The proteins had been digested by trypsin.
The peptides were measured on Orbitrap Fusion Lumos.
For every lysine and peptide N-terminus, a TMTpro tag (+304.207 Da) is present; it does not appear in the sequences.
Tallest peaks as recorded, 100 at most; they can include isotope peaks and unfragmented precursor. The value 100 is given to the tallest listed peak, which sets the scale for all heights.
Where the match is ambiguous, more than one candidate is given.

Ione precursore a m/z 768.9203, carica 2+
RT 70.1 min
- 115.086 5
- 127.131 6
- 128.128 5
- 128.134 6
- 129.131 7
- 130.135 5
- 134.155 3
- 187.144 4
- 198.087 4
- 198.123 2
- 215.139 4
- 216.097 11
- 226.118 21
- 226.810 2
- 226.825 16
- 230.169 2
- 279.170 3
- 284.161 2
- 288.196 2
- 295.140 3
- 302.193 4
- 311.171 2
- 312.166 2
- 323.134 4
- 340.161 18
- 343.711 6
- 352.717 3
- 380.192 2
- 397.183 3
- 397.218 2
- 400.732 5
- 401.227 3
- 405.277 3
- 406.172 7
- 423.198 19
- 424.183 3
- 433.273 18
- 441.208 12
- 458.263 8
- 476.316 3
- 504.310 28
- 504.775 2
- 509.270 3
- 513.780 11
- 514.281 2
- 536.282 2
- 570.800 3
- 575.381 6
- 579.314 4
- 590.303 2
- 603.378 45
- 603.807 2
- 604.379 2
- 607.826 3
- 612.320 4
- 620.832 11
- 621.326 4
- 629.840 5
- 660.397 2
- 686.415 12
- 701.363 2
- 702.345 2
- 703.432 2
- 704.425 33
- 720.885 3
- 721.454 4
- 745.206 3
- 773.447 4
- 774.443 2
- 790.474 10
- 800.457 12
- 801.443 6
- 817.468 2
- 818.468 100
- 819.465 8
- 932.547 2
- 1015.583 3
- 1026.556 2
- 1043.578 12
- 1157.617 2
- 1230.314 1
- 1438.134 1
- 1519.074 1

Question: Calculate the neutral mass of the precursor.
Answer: With 1.00728 as the proton mass, (m/z − 1.00728) × 2 = 1535.826 Da.

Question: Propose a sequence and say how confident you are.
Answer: QAVTNPQNTLF (very high)

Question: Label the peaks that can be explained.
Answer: y2 279.170, b1 433.273, b2 504.310, b3 603.378, b4 704.425, b5 818.468, b7 1043.578, b8 1157.617, y6-H2O 701.363, y6-NH3 702.345, b4-H2O 686.415, b5-H2O 800.457, b5-NH3 801.443, b7-NH3 1026.556, a1 405.277, a2 476.316, a3 575.381, a5 790.474, a7 1015.583, int TL-CO 187.144, int TN-H2O 198.087, int PQ-CO 198.123, int TL 215.139, int TN 216.097, int PQ 226.118, int NPQ 340.161, int TNPQ 441.208, reporter ion 127.131, reporter ion 128.128, reporter ion 128.134, reporter ion 129.131, reporter ion 130.135, reporter ion 134.155, b3 M+1 604.379, b5 M+1 819.465

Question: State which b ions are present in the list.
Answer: b1, b2, b3, b4, b5, b7 and b8.